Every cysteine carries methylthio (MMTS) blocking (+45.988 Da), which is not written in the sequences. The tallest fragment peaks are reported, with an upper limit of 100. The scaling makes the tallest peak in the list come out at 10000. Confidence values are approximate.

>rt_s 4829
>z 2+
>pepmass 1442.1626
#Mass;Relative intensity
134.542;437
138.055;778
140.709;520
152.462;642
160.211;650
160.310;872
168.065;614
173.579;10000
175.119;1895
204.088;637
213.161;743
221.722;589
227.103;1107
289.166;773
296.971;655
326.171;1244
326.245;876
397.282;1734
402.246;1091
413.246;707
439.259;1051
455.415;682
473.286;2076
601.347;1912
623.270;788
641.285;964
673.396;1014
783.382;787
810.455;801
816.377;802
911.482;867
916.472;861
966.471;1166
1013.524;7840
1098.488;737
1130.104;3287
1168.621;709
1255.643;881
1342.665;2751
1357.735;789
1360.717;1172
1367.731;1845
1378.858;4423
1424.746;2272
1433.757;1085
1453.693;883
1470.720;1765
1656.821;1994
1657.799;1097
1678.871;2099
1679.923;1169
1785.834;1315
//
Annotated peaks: y1 (175.119); y2 (289.166); int PEV (326.171); y3 (402.246); y4 (473.286); y5 (601.347); b6-H2O (623.270); b6 (641.285); y7 (916.472); y8 (1013.524); b10 (1098.488); y10 (1255.643); y11 (1342.665); y12-NH3 (1453.693); y12 (1470.720); y13 (1656.821); y14 (1785.834)
First choice: EGEPEVTDQLEWQSNQPWEQALNR [99%]
Modified residues: none
Calculated monoisotopic mass: 2882.3107 Da
Precursor mass error: -0.0 ppm
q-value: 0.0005
Source protein: Apolipoprotein E (Apoe, P08226)
Organism: Mus musculus
Observed mass: 2882.311 Da
Peptide ends: one end was not made by the enzyme

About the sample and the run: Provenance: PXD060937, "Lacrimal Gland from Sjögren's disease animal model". Sample origin: Mus musculus. Experimental condition: material: lacrimal gland; strain: NOR/LtJ (NOD-derived); health: Sjögren's disease model (dry eye); time: 38 weeks of age; extract: urea lysate, S-Trap tryptic digest. Digest: trypsin. Measured on Orbitrap Fusion ETD (HCD).